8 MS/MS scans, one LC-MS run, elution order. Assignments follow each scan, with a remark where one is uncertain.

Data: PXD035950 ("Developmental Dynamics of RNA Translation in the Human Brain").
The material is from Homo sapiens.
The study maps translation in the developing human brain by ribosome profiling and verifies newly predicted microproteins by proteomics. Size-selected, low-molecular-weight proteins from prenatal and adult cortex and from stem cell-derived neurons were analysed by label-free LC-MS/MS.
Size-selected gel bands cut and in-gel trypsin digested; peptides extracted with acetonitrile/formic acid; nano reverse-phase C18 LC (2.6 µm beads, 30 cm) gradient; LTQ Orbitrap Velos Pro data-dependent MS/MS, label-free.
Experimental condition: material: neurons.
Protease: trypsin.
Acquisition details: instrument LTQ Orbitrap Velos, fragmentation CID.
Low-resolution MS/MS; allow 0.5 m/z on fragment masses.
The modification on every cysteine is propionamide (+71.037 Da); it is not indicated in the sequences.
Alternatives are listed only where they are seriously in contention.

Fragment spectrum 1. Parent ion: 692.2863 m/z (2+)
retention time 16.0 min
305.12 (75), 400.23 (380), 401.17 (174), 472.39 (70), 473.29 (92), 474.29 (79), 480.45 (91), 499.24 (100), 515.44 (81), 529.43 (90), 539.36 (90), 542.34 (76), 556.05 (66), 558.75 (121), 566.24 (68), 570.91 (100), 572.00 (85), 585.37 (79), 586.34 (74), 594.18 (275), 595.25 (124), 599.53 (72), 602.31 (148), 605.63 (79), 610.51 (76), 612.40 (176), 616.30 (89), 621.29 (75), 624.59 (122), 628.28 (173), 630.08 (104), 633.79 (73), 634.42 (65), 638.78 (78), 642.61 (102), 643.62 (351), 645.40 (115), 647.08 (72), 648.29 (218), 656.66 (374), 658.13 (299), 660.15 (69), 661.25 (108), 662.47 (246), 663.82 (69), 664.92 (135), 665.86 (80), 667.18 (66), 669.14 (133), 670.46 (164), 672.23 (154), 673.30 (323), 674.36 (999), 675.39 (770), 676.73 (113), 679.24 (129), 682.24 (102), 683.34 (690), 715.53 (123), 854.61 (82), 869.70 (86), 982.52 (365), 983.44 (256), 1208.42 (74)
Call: no reliable match
Measured neutral mass: 1382.558 Da

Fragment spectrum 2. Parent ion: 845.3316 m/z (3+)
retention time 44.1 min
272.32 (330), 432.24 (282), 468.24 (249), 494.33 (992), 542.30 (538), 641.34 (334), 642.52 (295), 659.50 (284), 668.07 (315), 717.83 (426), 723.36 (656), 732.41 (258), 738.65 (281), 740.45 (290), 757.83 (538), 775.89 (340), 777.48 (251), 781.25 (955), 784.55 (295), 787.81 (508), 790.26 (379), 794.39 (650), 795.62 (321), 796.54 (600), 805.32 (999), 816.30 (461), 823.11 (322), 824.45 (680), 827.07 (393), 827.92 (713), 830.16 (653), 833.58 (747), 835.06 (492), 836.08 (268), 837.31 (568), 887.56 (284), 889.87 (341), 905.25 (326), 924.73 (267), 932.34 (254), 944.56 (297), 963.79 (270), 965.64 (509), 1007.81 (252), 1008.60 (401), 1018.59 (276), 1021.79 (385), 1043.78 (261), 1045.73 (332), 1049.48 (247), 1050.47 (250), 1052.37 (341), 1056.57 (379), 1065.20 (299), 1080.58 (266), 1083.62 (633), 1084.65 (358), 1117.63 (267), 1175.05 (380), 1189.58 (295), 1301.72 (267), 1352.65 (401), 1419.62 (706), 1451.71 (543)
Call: NADMSEDM[Oxidation]QQDAVDCATQAM[Oxidation]EK
Match confidence: leaning
Next best: NADM[Oxidation]SEDMQQDAVDCATQAM[Oxidation]EK (doubtful)
The site of the modification is ambiguous.
Measured neutral mass: 2532.973 Da
Ions assigned for the leading candidate:
272.32 (330) = ?, 432.24 (282) = b4, 468.24 (249) = ?, 494.33 (992) = y4, 542.30 (538) = ?, 641.34 (334) = b11 2+, 642.52 (295) = ?, 659.50 (284) = ?, 668.07 (315) = b12-H2O 2+, 717.83 (426) = ?, 723.36 (656) = y6, 732.41 (258) = ?, 738.65 (281) = ?, 740.45 (290) = ?, 757.83 (538) = ?, 775.89 (340) = ?, 777.48 (251) = y7-NH3, 781.25 (955) = ?, 784.55 (295) = ?, 787.81 (508) = ?, 790.26 (379) = ?, 794.39 (650) = y7, 795.62 (321) = ?, 796.54 (600) = ?, 805.32 (999) = ?, 816.30 (461) = ?, 823.11 (322) = ?, 824.45 (680) = ?, 827.07 (393) = ?, 827.92 (713) = ?, 830.16 (653) = ?, 833.58 (747) = ?, 835.06 (492) = ?, 836.08 (268) = ?, 837.31 (568) = ?, 887.56 (284) = ?, 889.87 (341) = ?, 905.25 (326) = ?, 924.73 (267) = ?, 932.34 (254) = ?, 944.56 (297) = ?, 963.79 (270) = ?, 965.64 (509) = ?, 1007.81 (252) = ?, 1008.60 (401) = y17 2+, 1018.59 (276) = ?, 1021.79 (385) = ?, 1043.78 (261) = ?, 1045.73 (332) = ?, 1049.48 (247) = ?, 1050.47 (250) = ?, 1052.37 (341) = y18 2+, 1056.57 (379) = b19 2+, 1065.20 (299) = ?, 1080.58 (266) = ?, 1083.62 (633) = y9, 1084.65 (358) = y9 M+1, 1117.63 (267) = y19 2+, 1175.05 (380) = y20 2+, 1189.58 (295) = ?, 1301.72 (267) = ?, 1352.65 (401) = b12, 1419.62 (706) = ?, 1451.71 (543) = b13

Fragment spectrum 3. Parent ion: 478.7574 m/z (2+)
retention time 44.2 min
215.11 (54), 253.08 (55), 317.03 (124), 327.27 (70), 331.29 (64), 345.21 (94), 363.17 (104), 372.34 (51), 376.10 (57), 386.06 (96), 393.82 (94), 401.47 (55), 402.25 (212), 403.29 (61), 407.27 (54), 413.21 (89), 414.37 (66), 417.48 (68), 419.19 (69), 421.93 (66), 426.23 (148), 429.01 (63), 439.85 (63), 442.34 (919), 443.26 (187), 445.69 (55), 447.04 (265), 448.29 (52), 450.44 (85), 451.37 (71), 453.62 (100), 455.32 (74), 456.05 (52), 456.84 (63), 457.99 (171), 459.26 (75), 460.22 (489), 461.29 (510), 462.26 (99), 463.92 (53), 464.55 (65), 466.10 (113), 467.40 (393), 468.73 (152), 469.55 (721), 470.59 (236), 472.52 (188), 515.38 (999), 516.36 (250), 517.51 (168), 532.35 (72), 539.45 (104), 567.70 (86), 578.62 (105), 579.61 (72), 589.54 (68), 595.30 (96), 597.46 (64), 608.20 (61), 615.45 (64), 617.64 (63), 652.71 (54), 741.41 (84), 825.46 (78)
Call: GLRDPWGR
Match confidence: leaning
Measured neutral mass: 955.500 Da
Ions assigned:
215.11 (54) = y2-NH3, 253.08 (55) = ?, 317.03 (124) = ?, 327.27 (70) = b3, 331.29 (64) = ?, 345.21 (94) = ?, 363.17 (104) = ?, 372.34 (51) = ?, 376.10 (57) = ?, 386.06 (96) = ?, 393.82 (94) = y6 2+, 401.47 (55) = ?, 402.25 (212) = ?, 403.29 (61) = ?, 407.27 (54) = ?, 413.21 (89) = ?, 414.37 (66) = ?, 417.48 (68) = ?, 419.19 (69) = ?, 421.93 (66) = ?, 426.23 (148) = ?, 429.01 (63) = ?, 439.85 (63) = ?, 442.34 (919) = b4, 443.26 (187) = b4 M+1, 445.69 (55) = ?, 447.04 (265) = ?, 448.29 (52) = ?, 450.44 (85) = y7 2+, 451.37 (71) = ?, 453.62 (100) = ?, 455.32 (74) = ?, 456.05 (52) = ?, 456.84 (63) = ?, 457.99 (171) = ?, 459.26 (75) = ?, 460.22 (489) = ?, 461.29 (510) = ?, 462.26 (99) = ?, 463.92 (53) = ?, 464.55 (65) = ?, 466.10 (113) = ?, 467.40 (393) = ?, 468.73 (152) = ?, 469.55 (721) = precursor-H2O 2+, 470.59 (236) = ?, 472.52 (188) = ?, 515.38 (999) = y4, 516.36 (250) = y4 M+1, 517.51 (168) = ?, 532.35 (72) = ?, 539.45 (104) = b5, 567.70 (86) = ?, 578.62 (105) = ?, 579.61 (72) = ?, 589.54 (68) = ?, 595.30 (96) = ?, 597.46 (64) = ?, 608.20 (61) = ?, 615.45 (64) = ?, 617.64 (63) = ?, 652.71 (54) = ?, 741.41 (84) = ?, 825.46 (78) = ?

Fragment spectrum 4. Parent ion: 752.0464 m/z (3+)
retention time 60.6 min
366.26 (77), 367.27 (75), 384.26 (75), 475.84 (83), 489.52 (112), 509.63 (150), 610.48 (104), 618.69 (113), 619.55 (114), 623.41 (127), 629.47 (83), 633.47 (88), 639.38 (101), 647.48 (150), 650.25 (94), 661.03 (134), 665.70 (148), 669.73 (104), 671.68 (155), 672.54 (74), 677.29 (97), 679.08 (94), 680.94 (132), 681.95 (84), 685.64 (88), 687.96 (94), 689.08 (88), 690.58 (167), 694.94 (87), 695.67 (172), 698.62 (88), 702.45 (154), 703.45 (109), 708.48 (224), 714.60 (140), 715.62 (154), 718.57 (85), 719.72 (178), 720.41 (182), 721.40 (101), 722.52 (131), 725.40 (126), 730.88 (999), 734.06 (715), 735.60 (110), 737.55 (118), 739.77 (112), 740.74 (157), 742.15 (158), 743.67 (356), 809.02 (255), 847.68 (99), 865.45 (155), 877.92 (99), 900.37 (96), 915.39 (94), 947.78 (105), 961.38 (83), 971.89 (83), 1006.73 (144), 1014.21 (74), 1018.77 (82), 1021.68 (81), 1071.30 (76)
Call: LEEKVEHLEEGPM[Oxidation]IEQLSK
Match confidence: fairly confident
Measured neutral mass: 2253.117 Da
Ions assigned:
366.26 (77) = ?, 367.27 (75) = ?, 384.26 (75) = ?, 475.84 (83) = ?, 489.52 (112) = ?, 509.63 (150) = ?, 610.48 (104) = ?, 618.69 (113) = ?, 619.55 (114) = ?, 623.41 (127) = ?, 629.47 (83) = ?, 633.47 (88) = ?, 639.38 (101) = ?, 647.48 (150) = b11 2+, 650.25 (94) = ?, 661.03 (134) = ?, 665.70 (148) = ?, 669.73 (104) = ?, 671.68 (155) = ?, 672.54 (74) = ?, 677.29 (97) = ?, 679.08 (94) = ?, 680.94 (132) = ?, 681.95 (84) = ?, 685.64 (88) = ?, 687.96 (94) = ?, 689.08 (88) = ?, 690.58 (167) = ?, 694.94 (87) = ?, 695.67 (172) = y12 2+ or b12 2+, 698.62 (88) = ?, 702.45 (154) = ?, 703.45 (109) = ?, 708.48 (224) = ?, 714.60 (140) = ?, 715.62 (154) = ?, 718.57 (85) = ?, 719.72 (178) = ?, 720.41 (182) = ?, 721.40 (101) = ?, 722.52 (131) = ?, 725.40 (126) = ?, 730.88 (999) = ?, 734.06 (715) = ?, 735.60 (110) = ?, 737.55 (118) = ?, 739.77 (112) = ?, 740.74 (157) = ?, 742.15 (158) = ?, 743.67 (356) = ?, 809.02 (255) = ?, 847.68 (99) = ?, 865.45 (155) = b7, 877.92 (99) = y15 2+, 900.37 (96) = ?, 915.39 (94) = ?, 947.78 (105) = ?, 961.38 (83) = y8, 971.89 (83) = ?, 1006.73 (144) = y17 2+, 1014.21 (74) = ?, 1018.77 (82) = ?, 1021.68 (81) = ?, 1071.30 (76) = y18 2+

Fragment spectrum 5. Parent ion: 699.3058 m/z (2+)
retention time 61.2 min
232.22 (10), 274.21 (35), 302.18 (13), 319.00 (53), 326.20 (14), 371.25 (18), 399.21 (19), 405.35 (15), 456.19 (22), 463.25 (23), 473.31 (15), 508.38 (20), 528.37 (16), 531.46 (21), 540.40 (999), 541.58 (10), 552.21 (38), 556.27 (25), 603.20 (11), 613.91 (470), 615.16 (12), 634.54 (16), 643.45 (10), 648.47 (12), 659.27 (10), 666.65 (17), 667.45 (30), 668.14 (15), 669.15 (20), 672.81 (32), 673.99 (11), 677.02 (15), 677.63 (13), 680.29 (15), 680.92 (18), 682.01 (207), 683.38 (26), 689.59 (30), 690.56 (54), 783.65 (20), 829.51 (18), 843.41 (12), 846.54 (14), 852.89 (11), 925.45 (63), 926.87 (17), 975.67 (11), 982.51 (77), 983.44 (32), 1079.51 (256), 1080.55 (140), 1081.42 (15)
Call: unassigned
Measured neutral mass: 1396.597 Da

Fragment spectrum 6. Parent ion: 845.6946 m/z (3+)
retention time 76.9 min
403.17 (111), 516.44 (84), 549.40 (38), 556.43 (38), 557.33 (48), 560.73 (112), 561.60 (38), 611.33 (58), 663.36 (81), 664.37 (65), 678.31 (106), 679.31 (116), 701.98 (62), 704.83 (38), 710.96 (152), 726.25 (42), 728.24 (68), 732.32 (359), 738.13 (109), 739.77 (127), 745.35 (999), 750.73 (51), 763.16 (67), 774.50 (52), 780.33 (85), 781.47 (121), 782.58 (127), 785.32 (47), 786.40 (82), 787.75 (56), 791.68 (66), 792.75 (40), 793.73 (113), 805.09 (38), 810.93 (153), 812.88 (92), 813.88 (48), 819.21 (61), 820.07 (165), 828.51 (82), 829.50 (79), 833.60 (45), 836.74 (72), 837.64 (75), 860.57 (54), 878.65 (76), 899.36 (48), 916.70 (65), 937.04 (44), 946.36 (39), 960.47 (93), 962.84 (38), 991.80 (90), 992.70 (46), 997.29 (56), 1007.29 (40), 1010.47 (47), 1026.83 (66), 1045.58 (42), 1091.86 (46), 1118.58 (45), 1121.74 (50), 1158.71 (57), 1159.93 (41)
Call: unidentified
Measured neutral mass: 2534.062 Da

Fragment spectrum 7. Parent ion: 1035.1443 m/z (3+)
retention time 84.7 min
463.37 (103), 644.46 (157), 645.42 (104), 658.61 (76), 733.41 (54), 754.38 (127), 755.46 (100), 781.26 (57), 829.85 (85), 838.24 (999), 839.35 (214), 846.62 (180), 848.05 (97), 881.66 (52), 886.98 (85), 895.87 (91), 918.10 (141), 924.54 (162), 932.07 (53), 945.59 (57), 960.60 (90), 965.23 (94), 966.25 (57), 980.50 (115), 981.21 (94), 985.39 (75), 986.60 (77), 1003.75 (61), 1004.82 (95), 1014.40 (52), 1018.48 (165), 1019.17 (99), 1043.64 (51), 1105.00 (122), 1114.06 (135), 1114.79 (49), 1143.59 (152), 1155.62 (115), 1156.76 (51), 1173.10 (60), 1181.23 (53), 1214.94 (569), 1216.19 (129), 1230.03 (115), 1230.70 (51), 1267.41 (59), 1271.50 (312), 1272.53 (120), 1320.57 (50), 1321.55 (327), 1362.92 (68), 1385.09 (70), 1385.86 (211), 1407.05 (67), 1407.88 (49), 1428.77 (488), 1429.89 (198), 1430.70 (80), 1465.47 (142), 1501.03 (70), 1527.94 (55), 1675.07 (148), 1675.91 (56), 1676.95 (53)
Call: FWEVISDEHGIDPTGTYHGDSDLQLDR selected as M+1
Match confidence: fairly confident
Measured neutral mass: 3102.411 Da (M+1 peak)
Ions assigned:
463.37 (103) = b3, 644.46 (157) = y5, 645.42 (104) = ?, 658.61 (76) = ?, 733.41 (54) = ?, 754.38 (127) = b13-H2O 2+, 755.46 (100) = ?, 781.26 (57) = ?, 829.85 (85) = ?, 838.24 (999) = y15 2+, 839.35 (214) = ?, 846.62 (180) = y7, 848.05 (97) = y23 3+, 881.66 (52) = ?, 886.98 (85) = ?, 895.87 (91) = y16 2+, 918.10 (141) = ?, 924.54 (162) = ?, 932.07 (53) = ?, 945.59 (57) = ?, 960.60 (90) = ?, 965.23 (94) = ?, 966.25 (57) = ?, 980.50 (115) = y18 2+, 981.21 (94) = ?, 985.39 (75) = ?, 986.60 (77) = ?, 1003.75 (61) = ?, 1004.82 (95) = ?, 1014.40 (52) = ?, 1018.48 (165) = y9, 1019.17 (99) = ?, 1043.64 (51) = ?, 1105.00 (122) = ?, 1114.06 (135) = ?, 1114.79 (49) = ?, 1143.59 (152) = b9, 1155.62 (115) = y10, 1156.76 (51) = y10 M+1, 1173.10 (60) = ?, 1181.23 (53) = ?, 1214.94 (569) = y22 2+, 1216.19 (129) = ?, 1230.03 (115) = b22 2+, 1230.70 (51) = ?, 1267.41 (59) = ?, 1271.50 (312) = y23 2+, 1272.53 (120) = ?, 1320.57 (50) = y24 2+, 1321.55 (327) = ?, 1362.92 (68) = ?, 1385.09 (70) = y25 2+, 1385.86 (211) = ?, 1407.05 (67) = ?, 1407.88 (49) = ?, 1428.77 (488) = b12, 1429.89 (198) = b12 M+1, 1430.70 (80) = ?, 1465.47 (142) = ?, 1501.03 (70) = ?, 1527.94 (55) = ?, 1675.07 (148) = y15, 1675.91 (56) = y15 M+1, 1676.95 (53) = ?

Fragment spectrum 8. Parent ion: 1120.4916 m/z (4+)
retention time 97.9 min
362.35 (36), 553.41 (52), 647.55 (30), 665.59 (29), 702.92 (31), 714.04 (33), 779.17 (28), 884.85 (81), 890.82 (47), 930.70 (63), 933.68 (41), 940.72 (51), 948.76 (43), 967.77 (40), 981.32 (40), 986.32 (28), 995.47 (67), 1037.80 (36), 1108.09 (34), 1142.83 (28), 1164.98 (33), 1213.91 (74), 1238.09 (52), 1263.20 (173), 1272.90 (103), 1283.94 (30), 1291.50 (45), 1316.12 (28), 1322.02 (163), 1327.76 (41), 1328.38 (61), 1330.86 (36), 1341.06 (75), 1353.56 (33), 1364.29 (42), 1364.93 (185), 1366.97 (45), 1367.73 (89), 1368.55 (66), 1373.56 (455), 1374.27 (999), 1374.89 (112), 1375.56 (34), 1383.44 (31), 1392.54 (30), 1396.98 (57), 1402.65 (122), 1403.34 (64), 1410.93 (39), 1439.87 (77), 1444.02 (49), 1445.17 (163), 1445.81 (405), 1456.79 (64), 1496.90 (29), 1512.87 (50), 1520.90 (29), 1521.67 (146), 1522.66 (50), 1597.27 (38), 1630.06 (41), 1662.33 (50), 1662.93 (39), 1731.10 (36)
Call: SFRPLLGLPDADDDAFEEYSADVEEEEPEADHPQM[Oxidation]GVSQQ
Match confidence: fairly confident
Measured neutral mass: 4477.937 Da
Ions assigned:
362.35 (36) = y3, 553.41 (52) = ?, 647.55 (30) = y6-H2O, 665.59 (29) = y6, 702.92 (31) = ?, 714.04 (33) = ?, 779.17 (28) = ?, 884.85 (81) = b8, 890.82 (47) = y8, 930.70 (63) = b17 2+, 933.68 (41) = ?, 940.72 (51) = ?, 948.76 (43) = ?, 967.77 (40) = ?, 981.32 (40) = ?, 986.32 (28) = ?, 995.47 (67) = ?, 1037.80 (36) = ?, 1108.09 (34) = ?, 1142.83 (28) = y10, 1164.98 (33) = y21 2+, 1213.91 (74) = ?, 1238.09 (52) = ?, 1263.20 (173) = ?, 1272.90 (103) = ?, 1283.94 (30) = ?, 1291.50 (45) = ?, 1316.12 (28) = ?, 1322.02 (163) = ?, 1327.76 (41) = ?, 1328.38 (61) = ?, 1330.86 (36) = ?, 1341.06 (75) = ?, 1353.56 (33) = ?, 1364.29 (42) = ?, 1364.93 (185) = ?, 1366.97 (45) = ?, 1367.73 (89) = b37-H2O 3+, 1368.55 (66) = ?, 1373.56 (455) = b37 3+, 1374.27 (999) = ?, 1374.89 (112) = ?, 1375.56 (34) = y24 2+, 1383.44 (31) = ?, 1392.54 (30) = ?, 1396.98 (57) = ?, 1402.65 (122) = b38 3+, 1403.34 (64) = ?, 1410.93 (39) = ?, 1439.87 (77) = y13, 1444.02 (49) = ?, 1445.17 (163) = b39 3+, 1445.81 (405) = ?, 1456.79 (64) = ?, 1496.90 (29) = ?, 1512.87 (50) = b14, 1520.90 (29) = b27 2+, 1521.67 (146) = ?, 1522.66 (50) = ?, 1597.27 (38) = ?, 1630.06 (41) = ?, 1662.33 (50) = ?, 1662.93 (39) = ?, 1731.10 (36) = b16